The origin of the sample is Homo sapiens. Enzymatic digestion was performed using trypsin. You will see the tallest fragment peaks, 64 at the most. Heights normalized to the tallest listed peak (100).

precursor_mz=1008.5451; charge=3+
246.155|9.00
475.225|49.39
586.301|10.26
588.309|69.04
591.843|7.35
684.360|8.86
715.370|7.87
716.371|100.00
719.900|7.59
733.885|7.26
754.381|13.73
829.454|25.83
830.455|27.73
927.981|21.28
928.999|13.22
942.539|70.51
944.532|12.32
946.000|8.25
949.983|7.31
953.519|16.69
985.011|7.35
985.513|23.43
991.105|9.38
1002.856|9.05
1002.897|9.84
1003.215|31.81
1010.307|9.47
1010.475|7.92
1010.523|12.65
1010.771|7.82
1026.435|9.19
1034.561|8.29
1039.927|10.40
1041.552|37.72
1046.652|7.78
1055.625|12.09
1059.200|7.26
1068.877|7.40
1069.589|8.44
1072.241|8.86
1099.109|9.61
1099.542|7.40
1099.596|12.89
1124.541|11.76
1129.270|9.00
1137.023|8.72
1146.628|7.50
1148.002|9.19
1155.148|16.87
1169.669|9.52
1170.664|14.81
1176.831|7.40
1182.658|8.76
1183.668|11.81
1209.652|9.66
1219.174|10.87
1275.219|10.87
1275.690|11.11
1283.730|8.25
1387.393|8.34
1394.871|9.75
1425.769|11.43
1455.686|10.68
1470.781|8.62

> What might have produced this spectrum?
TIEELQNKILTATVDNANILLQIDNAR, 0.99

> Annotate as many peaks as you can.
m/z 246.155: y2
m/z 475.225: y4
m/z 586.301: b5
m/z 588.309: y5
m/z 591.843: b10 2+
m/z 716.371: y6
m/z 719.900: b13-NH3 2+
m/z 829.454: y7
m/z 927.981: b17 2+
m/z 942.539: y8
m/z 985.011: b18 2+
m/z 1002.856: parent-NH3 3+
m/z 1034.561: y19 2+
m/z 1041.552: b19 2+
m/z 1055.625: y9
m/z 1069.589: b9
m/z 1146.628: y21-H2O 2+
m/z 1169.669: y10
m/z 1182.658: b10
m/z 1183.668: b10 isotope
m/z 1209.652: b22-H2O 2+
m/z 1275.219: b23 2+
m/z 1283.730: b11

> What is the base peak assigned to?
m/z 716.371 corresponds to y6, i.e. the last 6 residues (QIDNAR), charge 1+.